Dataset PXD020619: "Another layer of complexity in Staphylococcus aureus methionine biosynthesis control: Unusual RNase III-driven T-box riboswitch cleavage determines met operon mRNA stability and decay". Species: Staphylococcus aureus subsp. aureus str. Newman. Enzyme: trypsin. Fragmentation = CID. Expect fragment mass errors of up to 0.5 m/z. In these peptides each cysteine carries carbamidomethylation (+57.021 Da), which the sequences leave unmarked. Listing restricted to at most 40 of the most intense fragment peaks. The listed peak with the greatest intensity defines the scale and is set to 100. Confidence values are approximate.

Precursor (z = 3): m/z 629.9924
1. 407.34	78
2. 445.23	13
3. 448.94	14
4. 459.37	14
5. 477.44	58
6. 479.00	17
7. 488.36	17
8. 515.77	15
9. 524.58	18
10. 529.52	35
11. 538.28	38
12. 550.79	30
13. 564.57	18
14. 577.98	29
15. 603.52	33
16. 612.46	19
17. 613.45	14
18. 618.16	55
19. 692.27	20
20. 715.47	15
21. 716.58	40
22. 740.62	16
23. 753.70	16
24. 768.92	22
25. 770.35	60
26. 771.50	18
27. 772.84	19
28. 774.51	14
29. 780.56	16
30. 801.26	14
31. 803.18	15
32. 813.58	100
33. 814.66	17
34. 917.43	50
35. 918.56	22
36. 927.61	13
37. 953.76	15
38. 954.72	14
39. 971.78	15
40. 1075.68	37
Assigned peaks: 488.36 y4; 603.52 y5 +D; 716.58 y6 +L; 813.58 y7 +P; 407.34 y7 2+; 971.78 y9 +GT; 770.35 b6; 917.43 b7 +F; 459.37 b7 2+; 1075.68 b9 +GT; 538.28 b9 2+; 801.26 b14 2+; 479.00 b8-H2O 2+; 529.52 b9-H2O 2+; 577.98 b10-H2O 2+; 771.50 b6 iso1; 814.66 y7 iso1; 918.56 b7 iso1
Hits:
1) TRYDSFFGTPLDSLLR, 0.90
Modifications: none
Monoisotopic mass: 1886.9527 Da
Mass error: +1.4 ppm
Intensity explained: 59%
Cleavages seen: 7 of 15
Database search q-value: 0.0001
Observed mass: 1886.955 Da
Order not shown by the fragments: T1-F6, G8-T9, S13-L14, L15-R16